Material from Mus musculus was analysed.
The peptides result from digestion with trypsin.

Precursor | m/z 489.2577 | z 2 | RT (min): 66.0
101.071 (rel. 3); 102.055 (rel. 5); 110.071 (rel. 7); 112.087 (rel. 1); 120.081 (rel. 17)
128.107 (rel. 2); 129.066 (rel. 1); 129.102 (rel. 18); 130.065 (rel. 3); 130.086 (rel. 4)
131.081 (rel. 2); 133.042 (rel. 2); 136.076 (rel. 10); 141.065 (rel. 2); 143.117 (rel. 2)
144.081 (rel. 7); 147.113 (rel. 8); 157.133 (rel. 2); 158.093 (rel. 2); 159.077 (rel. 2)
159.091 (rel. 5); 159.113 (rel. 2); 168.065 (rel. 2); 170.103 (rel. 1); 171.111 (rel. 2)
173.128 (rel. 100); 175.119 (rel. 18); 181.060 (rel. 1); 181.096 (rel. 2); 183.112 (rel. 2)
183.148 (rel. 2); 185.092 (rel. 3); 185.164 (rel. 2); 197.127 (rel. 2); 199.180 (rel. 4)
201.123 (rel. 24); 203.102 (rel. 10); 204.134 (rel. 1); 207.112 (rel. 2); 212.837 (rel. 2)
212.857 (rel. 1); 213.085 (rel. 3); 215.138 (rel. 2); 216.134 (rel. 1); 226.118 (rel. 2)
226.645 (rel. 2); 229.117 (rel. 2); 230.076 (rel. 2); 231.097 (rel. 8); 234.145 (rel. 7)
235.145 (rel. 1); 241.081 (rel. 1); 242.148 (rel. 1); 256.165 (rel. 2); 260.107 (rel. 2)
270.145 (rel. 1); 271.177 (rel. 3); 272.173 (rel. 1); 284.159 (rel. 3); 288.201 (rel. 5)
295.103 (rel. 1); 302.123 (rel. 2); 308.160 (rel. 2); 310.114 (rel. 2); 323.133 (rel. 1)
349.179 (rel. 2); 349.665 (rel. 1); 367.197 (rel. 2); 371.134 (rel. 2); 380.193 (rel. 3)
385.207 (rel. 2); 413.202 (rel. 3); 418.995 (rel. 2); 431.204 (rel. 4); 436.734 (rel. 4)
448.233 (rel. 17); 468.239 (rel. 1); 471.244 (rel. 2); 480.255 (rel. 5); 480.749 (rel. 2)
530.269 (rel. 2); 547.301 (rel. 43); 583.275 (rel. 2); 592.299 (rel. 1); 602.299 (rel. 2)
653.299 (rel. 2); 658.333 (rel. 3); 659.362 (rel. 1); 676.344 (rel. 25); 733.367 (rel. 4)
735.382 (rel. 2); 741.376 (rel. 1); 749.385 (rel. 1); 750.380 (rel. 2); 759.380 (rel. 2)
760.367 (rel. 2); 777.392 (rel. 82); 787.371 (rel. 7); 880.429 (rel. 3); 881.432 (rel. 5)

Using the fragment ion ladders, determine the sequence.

For the precursor at m/z 489.2577 in charge state 2+, the neutral mass is 976.501 Da.

y fragments, read from the C-terminus, starting with one water and one proton (19.018):
y1 175.119: +156.101 = R
y2 288.201: +113.082 = L/I
y3 448.233: +160.032 = C(+57.02)
y4 547.301: +99.068 = V
y5 676.344: +129.043 = E
y6 777.392: +101.048 = T
How far from the last y ion to MH+? 200.12 = tentatively L/I + S, or T + V, order unknown

These singly charged ions give only part of the sequence: {200.12}TEVC[+57.0215]LR. Each L may be isoleucine.

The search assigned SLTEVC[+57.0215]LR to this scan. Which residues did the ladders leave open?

200.12: SL, 200.116 by calculation
Calculated mass 976.501 Da; observed 976.501 Da.

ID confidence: high
Annotation:
a2	173.128
y6	777.392
y4	547.301
y5	676.344
b2	201.123
y1	175.119
y3	448.233
int TE-CO	203.102
int TE	231.097
immonium E	102.055
y2	288.201
precursor-H2O^2+	480.255
y3-NH3	431.204
y7-H2O^2+	436.734
int TE-H2O	213.085
b4-H2O	413.202
y6-H2O^2+	380.193
b3-H2O	284.159
y5-H2O	658.333
y2-NH3	271.177
int EV	229.117
y6-H2O	759.380
int LT	215.138
b2-H2O	183.112
y1-NH3	158.093
y4-NH3	530.269
immonium C(cam)	133.042
int LT-H2O	197.127
precursor-NH3^2+	480.749
y6-NH3	760.367
int VC[+57.0215]	260.107
immonium R-NH3	112.087